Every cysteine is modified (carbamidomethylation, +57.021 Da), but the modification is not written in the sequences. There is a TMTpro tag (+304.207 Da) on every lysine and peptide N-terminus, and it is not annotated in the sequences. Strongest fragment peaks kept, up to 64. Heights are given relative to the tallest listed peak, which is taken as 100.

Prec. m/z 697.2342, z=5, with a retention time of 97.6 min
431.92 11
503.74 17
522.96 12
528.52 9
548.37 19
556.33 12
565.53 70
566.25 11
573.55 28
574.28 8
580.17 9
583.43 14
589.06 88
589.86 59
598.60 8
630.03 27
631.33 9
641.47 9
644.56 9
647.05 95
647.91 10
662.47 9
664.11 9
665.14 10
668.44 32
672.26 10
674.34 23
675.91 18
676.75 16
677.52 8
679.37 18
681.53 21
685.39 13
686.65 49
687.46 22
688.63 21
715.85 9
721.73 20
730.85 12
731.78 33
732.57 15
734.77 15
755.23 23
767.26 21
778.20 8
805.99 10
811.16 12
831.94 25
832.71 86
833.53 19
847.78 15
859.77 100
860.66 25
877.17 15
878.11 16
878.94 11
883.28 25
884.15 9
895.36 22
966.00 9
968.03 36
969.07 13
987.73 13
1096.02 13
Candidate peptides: {"LKPPTLIHGQAPSAGLPSQKPK": "firm, 99%"}
Modified residues: only the fixed ones; Elemental formula: C135[13C]28H273N33[15N]8O40; Calculated mass: 3481.1291 Da; Error: +1.6 ppm; Bond coverage: 8 of 21; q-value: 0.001; Observed mass: 3481.135 Da
Matched peaks:
b4++: 522.96
y2+: 548.37
b5++ or y11+++: 573.55
b11+++: 589.06
b6++: 630.03
y6++: 647.05
b7++: 686.65
b8++: 755.23
b10++: 847.78
y11++: 859.77
b11++: 883.28
y12++: 895.36
y14++: 987.73

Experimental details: The sample derives from Homo sapiens. Proximity labeling screen to identify signaling partners of the G protein alpha subunit Galphaq in HEK293A cells using TurboID fused to wild-type or constitutively active (Q209L) Galphaq, with a plasma membrane-targeted TurboID-CaaX as a non-specific control, each in triplicate. Biotinylated proteins were captured by streptavidin and quantified by TMT10plex multiplexed LC-MS/MS. The sample: strain: HEK293A; material: cells; extract: streptavidin pulldown of biotinylated proteins; multiplexed conditions: Galphaq(Q209L)-TurboID, Galphaq(wild type)-TurboID, TurboID-CaaX control. enzyme=trypsin. Spectra were acquired by CID fragmentation; the instrument was Orbitrap Fusion. Fragment m/z values are accurate only to about 0.5.